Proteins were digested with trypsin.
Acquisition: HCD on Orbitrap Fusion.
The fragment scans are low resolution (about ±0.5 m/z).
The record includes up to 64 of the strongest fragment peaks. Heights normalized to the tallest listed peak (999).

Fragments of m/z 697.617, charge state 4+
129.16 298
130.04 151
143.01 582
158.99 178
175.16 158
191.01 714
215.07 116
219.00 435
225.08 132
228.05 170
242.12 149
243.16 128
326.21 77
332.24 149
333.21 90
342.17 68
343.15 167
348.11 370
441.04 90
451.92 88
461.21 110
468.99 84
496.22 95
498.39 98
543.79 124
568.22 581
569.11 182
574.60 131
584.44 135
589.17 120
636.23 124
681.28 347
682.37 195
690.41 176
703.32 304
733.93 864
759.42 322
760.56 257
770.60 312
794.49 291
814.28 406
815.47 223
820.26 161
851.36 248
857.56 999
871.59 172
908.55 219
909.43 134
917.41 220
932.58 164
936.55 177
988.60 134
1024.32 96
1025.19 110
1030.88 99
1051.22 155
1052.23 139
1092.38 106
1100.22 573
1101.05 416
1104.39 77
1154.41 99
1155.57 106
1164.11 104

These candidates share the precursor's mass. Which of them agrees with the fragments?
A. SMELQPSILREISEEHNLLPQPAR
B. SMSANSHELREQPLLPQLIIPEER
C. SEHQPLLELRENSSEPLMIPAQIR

Option A, SMELQPSILREISEEHNLLPQPAR.

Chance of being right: 99%
Fragment matches: 175.16 y1, 191.01 a2, 219.00 b2, 228.05 y2-H2O, 326.21 y3-NH3, 343.15 y3, 348.11 b3, 461.21 b4, 568.22 y5, 569.11 y5 M+1, 589.17 b5, 681.28 y6, 682.37 y6 M+1, 690.41 b12-H2O^2+, 703.32 b18^3+, 733.93 y19^3+ or b13-H2O^2+, 794.49 y7, 814.28 y21^3+, 857.56 y22^3+, 908.55 y8, 909.43 y8 M+1, 988.60 b17-H2O^2+, 1100.22 y19^2+, 1155.57 b10, 1164.11 y20^2+